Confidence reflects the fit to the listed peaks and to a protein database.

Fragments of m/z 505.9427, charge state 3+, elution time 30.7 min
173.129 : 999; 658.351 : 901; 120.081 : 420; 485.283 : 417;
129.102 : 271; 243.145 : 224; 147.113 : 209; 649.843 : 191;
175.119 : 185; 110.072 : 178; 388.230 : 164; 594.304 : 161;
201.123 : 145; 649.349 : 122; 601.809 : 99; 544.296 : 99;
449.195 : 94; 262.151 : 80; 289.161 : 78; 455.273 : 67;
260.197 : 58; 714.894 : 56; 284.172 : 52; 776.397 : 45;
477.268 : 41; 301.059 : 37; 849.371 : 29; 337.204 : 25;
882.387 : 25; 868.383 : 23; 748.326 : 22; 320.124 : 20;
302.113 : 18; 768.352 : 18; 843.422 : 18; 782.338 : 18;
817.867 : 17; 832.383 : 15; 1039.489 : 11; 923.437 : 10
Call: SILDREEQRELK, probability 99%
Modifications: none
Mass error: +0.7 ppm
Backbone bonds with an ion: 7 of 11
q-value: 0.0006
Protein: Tripartite motif-containing protein 6 (Trim6, Q8BGE7)
Protein's organism: Mus musculus
Order not shown by the fragments: R5-E7, Q8-E10
Peak annotations:
m/z 173.129: a2
m/z 658.351: y10(2+)
m/z 129.102: y1-H2O
m/z 147.113: y1
m/z 649.843: y10-NH3(2+)
m/z 201.123: b2
m/z 649.349: y10-H2O(2+)
m/z 601.809: y9(2+)
m/z 544.296: y8(2+)
m/z 260.197: y2
m/z 714.894: y11(2+)
m/z 337.204: y5(2+)
m/z 843.422: b7

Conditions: Taxonomy: Mus musculus. Recorded for this sample: material: nuclear extract; extract: GFP-trap immunoprecipitate. The protease used was trypsin. Tandem mass spectra were obtained on Q Exactive HF-X by means of HCD fragmentation.